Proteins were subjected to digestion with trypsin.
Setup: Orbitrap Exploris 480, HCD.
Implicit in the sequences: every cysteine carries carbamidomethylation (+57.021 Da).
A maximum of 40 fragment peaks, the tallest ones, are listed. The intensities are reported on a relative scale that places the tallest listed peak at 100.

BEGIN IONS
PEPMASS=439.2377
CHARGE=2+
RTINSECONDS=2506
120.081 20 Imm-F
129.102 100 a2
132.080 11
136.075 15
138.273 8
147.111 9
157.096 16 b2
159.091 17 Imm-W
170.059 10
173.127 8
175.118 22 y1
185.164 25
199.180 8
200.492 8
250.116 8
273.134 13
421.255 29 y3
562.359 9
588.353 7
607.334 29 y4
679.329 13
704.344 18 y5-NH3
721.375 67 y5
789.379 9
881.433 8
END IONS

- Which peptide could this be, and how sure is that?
  GVNWFVR (prob. 95%)

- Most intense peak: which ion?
  m/z: 129.102 | Ion: a2 | Description: the first 2 residues (GV), charge 1+, minus CO

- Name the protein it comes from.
  Fatty acid-binding protein homolog 4 (lbp-4, Q23092), residues 27 to 33.